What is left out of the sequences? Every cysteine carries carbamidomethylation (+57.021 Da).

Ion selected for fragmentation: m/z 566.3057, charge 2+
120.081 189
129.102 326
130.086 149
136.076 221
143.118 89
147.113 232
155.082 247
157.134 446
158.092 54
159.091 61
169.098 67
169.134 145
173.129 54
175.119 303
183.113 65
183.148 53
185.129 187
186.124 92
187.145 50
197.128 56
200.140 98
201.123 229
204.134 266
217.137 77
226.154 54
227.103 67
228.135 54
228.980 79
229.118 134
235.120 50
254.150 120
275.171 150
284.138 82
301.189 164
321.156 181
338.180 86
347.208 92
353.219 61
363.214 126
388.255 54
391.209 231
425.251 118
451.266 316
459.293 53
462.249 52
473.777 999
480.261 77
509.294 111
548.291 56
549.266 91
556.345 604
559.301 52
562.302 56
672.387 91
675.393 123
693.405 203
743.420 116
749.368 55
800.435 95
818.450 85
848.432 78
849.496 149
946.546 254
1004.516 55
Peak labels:
- 129.102: y1-H2O
- 130.086: y1-NH3
- 147.113: y1
- 201.123: a2
- 229.118: b2
- 275.171: y2
- 562.302: y5
- 675.393: y6
Top candidate: EVIDIGMVQK (more likely than not, 80%)

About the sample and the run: Conditions of this sample: organism: Metallosphaera javensis; material: whole cells; treatment: none (host monoculture). enzyme=trypsin. Instrument: Orbitrap Exploris 480 (fragmentation by HCD).